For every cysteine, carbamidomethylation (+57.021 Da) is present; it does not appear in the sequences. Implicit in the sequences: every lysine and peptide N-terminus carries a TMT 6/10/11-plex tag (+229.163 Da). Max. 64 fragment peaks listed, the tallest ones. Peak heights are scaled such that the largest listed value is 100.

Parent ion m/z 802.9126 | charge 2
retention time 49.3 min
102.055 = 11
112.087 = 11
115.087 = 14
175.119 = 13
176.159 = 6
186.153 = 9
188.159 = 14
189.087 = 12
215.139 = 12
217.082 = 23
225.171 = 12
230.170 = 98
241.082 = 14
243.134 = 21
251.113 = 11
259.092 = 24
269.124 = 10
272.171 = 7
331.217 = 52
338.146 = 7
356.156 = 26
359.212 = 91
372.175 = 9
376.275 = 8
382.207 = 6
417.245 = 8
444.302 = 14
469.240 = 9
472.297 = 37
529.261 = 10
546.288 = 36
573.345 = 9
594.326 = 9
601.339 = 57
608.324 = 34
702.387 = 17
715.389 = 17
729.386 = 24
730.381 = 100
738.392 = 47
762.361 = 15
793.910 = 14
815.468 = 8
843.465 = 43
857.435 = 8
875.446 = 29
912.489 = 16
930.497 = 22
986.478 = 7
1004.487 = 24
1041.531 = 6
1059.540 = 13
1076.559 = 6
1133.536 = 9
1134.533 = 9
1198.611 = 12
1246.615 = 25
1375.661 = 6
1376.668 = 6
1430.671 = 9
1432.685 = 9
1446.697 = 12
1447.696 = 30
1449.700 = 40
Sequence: ELEELSERLEE
Estimated probability: 50%
Other candidates: ELEEISERLEE [50%]
Peak labels (top candidate): {"546.288": "y4", "762.361": "y6", "875.446": "y7", "1004.487": "y8", "1133.536": "y9", "1246.615": "y10", "359.212": "b1", "472.297": "b2", "601.339": "b3", "730.381": "b4", "843.465": "b5", "930.497": "b6", "1059.540": "b7", "608.324": "b8(2+)", "729.386": "b10(2+)", "259.092": "y2-H2O", "372.175": "y3-H2O", "529.261": "y4-NH3", "857.435": "y7-H2O", "986.478": "y8-H2O", "912.489": "b6-H2O", "1041.531": "b7-H2O", "1198.611": "b8-NH3", "331.217": "a1", "444.302": "a2", "573.345": "a3", "702.387": "a4", "815.468": "a5", "793.910": "p-H2O(2+)", "189.087": "int SE-CO", "215.139": "int LE-CO", "217.082": "int SE", "243.134": "int LE", "102.055": "imm(E)", "112.087": "imm(R-NH3)", "230.170": "whole tag", "1134.533": "y9 M+1"}

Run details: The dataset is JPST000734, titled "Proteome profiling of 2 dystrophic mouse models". The biological material was derived from Mus musculus. Experimental condition: strain: C57BL/6 background; material: tibialis anterior muscle; health: mixed: healthy and Duchenne muscular dystrophy models; time: 16 weeks of age; multiplexed genotypes: wild type, mdx, mdx52 (3 mice each); fraction: IEF fraction 08. Proteolysis was carried out with trypsin. How were the spectra acquired? On Q Exactive, using HCD.